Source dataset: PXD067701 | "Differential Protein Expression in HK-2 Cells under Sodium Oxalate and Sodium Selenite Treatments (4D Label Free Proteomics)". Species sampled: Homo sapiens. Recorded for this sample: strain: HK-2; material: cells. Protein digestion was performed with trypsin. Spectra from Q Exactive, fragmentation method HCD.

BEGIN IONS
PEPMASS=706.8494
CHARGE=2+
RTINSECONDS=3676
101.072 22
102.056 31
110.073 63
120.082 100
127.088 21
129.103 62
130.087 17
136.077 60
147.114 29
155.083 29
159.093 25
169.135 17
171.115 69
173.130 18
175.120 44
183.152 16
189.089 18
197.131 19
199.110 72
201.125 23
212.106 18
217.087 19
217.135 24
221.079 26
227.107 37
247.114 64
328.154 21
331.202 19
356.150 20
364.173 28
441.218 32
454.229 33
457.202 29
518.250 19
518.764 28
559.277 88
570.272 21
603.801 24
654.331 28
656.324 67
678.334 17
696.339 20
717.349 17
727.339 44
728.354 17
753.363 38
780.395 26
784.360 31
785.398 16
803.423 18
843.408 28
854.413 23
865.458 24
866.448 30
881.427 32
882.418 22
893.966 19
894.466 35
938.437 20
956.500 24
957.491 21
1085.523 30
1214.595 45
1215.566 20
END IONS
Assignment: TPEELFHPLGADS
Assignment confidence: 0.99
Mods: none | Theoretical neutral mass: 1411.6620 Da | Mass error: +15.8 ppm | Backbone bonds with an ion: 9 of 12 | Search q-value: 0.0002 | Protein: Solute carrier family 2, facilitated glucose transporter member 1 (SLC2A1, P11166) | Protein's organism: Homo sapiens | Measured neutral mass: 1411.684 Da | Order not shown by the fragments: P8-A11
Matched peaks: 102.056: E immonium, 110.073: H immonium, 120.082: F immonium, 171.115: a2, 199.110: b2, 221.079: y2, 328.154: b3, 356.150: int(PEE), 457.202: b4, 559.277: y6, 654.331: b12^2+, 656.324: y12^2+, 678.334: y7-H2O, 696.339: y7, 717.349: b6, 753.363: int(PEELFH), 843.408: y8, 854.413: b7, 956.500: y9, 1085.523: y10, 1214.595: y11